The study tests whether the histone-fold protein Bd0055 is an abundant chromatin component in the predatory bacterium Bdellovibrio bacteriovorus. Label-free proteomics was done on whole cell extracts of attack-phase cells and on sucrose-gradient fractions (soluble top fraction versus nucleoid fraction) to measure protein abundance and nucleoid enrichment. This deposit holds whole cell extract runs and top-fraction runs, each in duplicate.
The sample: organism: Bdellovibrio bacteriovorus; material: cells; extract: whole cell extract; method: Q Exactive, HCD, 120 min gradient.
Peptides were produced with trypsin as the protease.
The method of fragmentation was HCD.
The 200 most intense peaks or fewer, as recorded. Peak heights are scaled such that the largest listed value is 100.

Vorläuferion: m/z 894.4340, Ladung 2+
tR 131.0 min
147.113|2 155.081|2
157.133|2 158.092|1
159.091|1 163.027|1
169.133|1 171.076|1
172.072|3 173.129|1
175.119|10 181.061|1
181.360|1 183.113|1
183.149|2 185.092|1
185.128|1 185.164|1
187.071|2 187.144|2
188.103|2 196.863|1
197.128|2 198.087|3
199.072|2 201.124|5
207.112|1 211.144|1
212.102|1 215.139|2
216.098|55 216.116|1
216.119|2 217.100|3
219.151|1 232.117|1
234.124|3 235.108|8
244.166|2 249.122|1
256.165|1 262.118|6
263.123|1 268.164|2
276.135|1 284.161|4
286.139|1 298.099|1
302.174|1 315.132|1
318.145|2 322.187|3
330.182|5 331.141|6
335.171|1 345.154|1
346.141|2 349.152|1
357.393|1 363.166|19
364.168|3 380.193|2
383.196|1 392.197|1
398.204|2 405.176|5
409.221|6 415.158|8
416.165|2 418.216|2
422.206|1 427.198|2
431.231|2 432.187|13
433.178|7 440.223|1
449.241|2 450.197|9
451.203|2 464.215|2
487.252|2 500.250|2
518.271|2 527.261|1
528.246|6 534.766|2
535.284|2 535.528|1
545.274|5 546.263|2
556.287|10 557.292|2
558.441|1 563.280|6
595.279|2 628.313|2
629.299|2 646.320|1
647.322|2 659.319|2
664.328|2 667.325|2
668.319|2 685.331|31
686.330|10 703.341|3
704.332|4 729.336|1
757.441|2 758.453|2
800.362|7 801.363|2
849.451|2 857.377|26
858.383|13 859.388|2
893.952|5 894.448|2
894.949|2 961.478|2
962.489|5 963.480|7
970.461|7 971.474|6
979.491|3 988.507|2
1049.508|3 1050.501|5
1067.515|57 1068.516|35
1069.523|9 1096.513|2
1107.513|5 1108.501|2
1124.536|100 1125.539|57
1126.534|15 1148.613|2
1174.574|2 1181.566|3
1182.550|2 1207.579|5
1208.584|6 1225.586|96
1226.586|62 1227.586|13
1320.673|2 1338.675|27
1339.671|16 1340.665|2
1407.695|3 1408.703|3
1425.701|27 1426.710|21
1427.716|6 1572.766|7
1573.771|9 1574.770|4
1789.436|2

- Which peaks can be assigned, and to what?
  155.081  int GP
158.092  y1-NH3
173.129  int SL-CO
175.119  y1
183.113  int SL-H2O
183.149  int PL-CO
187.144  int LT-CO
188.103  a2
197.128  int LT-H2O
198.087  b2-H2O
199.072  b2-NH3
201.124  int SL
207.112  int FS-CO
211.144  int PL
215.139  int LT
216.098  b2
217.100  b2 isotope
234.124  int NF-CO
235.108  int FS
262.118  int NF
263.123  int NF isotope
268.164  int GPL
286.139  int LGD
322.187  y2
331.141  int NFS-H2O
335.171  a3
345.154  b3-H2O
346.141  b3-NH3
349.152  int NFS
363.166  b3
364.168  b3 isotope
392.197  y3-NH3
409.221  y3
422.206  a4
432.187  b4-H2O
449.241  int FSLT
450.197  b4
451.203  b4 isotope
535.284  a5
545.274  b5-H2O
556.287  y4
557.292  y4 isotope
563.280  b5
646.320  b6-H2O
664.328  b6
667.325  y5-H2O
685.331  y5
686.330  y5 isotope
703.341  b7-H2O
704.332  b7-NH3
800.362  y6
801.363  y6 isotope
857.377  y7
858.383  y7 isotope
859.388  y7 2nd isotope
970.461  y8
988.507  b10
1049.508  y9-H2O
1067.515  y9
1068.516  y9 isotope
1069.523  y9 2nd isotope
1107.513  y10-NH3
1124.536  y10
1125.539  y10 isotope
1126.534  y10 2nd isotope
1207.579  y11-H2O
1208.584  y11-H2O isotope
1225.586  y11
1226.586  y11 isotope
1227.586  y11 2nd isotope
1338.675  y12
1339.671  y12 isotope
1340.665  y12 2nd isotope
1407.695  y13-H2O
1408.703  y13-H2O isotope
1425.701  y13
1426.710  y13 isotope
1427.716  y13 2nd isotope
1572.766  y14
1573.771  y14 isotope
1574.770  y14 2nd isotope

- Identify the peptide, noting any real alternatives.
  TNFSLTGPLGDEFSFR
Confidence: 99%
Alternative assignments: n/a

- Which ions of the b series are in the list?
  b2, b3, b4, b5, b6 and b10.

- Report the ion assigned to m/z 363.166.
  m/z 363.166 is due to b3, that is, the first 3 residues (TNF), charge 1+.

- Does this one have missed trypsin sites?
  None present.

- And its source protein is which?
  Ferrienterobactin receptor (fepA, P05825, Escherichia coli), residues 197 to 212.